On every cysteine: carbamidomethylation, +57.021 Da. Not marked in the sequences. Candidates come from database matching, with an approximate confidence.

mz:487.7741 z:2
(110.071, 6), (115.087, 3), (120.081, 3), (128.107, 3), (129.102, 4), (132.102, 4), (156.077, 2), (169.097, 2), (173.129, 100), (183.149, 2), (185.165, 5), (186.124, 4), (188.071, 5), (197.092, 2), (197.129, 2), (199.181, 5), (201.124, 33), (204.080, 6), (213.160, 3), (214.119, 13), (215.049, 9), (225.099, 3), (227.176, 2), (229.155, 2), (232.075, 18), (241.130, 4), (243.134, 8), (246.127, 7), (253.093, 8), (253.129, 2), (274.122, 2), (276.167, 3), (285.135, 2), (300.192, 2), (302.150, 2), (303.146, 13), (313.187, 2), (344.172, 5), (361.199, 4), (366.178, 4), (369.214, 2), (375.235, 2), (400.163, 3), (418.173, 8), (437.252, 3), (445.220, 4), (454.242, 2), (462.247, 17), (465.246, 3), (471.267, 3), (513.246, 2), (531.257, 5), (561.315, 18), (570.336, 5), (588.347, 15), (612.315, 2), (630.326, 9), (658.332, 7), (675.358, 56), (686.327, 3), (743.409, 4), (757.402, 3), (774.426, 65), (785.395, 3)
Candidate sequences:
- SIVNVTRW (0.99)
Elemental formula: C44H71N13O12 | Theoretical neutral mass: 973.5345 Da | Matched intensity: 62% | Cleavages seen: 5 of 7 | Protein match: Probable elongation factor 1-gamma (eef-1G, P54412) | Residues: 161-168 | Measured neutral mass: 973.534 Da | Cleavage: one end was not made by the enzyme
Labelled peaks:
(110.071, 6) <unassigned>, (115.087, 3) <unassigned>, (120.081, 3) <unassigned>, (128.107, 3) <unassigned>, (129.102, 4) <unassigned>, (132.102, 4) <unassigned>, (156.077, 2) <unassigned>, (169.097, 2) <unassigned>, (173.129, 100) <a2>, (183.149, 2) <unassigned>, (185.165, 5) <int(IV-CO)>, (186.124, 4) <int(VN-CO)>, (188.071, 5) <unassigned>, (197.092, 2) <unassigned>, (197.129, 2) <unassigned>, (199.181, 5) <unassigned>, (201.124, 33) <b2>, (204.080, 6) <unassigned>, (213.160, 3) <int(IV)>, (214.119, 13) <int(VN)>, (215.049, 9) <unassigned>, (225.099, 3) <unassigned>, (227.176, 2) <unassigned>, (229.155, 2) <unassigned>, (232.075, 18) <unassigned>, (241.130, 4) <unassigned>, (243.134, 8) <unassigned>, (246.127, 7) <unassigned>, (253.093, 8) <unassigned>, (253.129, 2) <unassigned>, (274.122, 2) <unassigned>, (276.167, 3) <unassigned>, (285.135, 2) <unassigned>, (300.192, 2) <b3>, (302.150, 2) <unassigned>, (303.146, 13) <unassigned>, (313.187, 2) <int(VNV)>, (344.172, 5) <y2-NH3>, (361.199, 4) <y2>, (366.178, 4) <unassigned>, (369.214, 2) <unassigned>, (375.235, 2) <unassigned>, (400.163, 3) <unassigned>, (418.173, 8) <unassigned>, (437.252, 3) <unassigned>, (445.220, 4) <y3-NH3>, (454.242, 2) <unassigned>, (462.247, 17) <y3>, (465.246, 3) <unassigned>, (471.267, 3) <int(NVTR)>, (513.246, 2) <unassigned>, (531.257, 5) <unassigned>, (561.315, 18) <y4>, (570.336, 5) <unassigned>, (588.347, 15) <unassigned>, (612.315, 2) <unassigned>, (630.326, 9) <unassigned>, (658.332, 7) <y5-NH3>, (675.358, 56) <y5>, (686.327, 3) <unassigned>, (743.409, 4) <unassigned>, (757.402, 3) <y6-NH3>, (774.426, 65) <y6>, (785.395, 3) <unassigned>

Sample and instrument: Organism: Caenorhabditis elegans. Sample details: strain: syp-4::ha(ie29); gfp::cosa-1(meIs8); genotype: HA-tagged SYP-4, GFP-tagged COSA-1; material: meiotic nuclei from germline; time: young adult (48 hours after L1); medium: peptone-enriched nematode growth medium with E. coli OP50; treatment: bait: anti-HA antibody (SYP-4::HA); extract: anti-HA immunoprecipitation, in-gel digestion. The peptides come from proteins digested with chymotrypsin.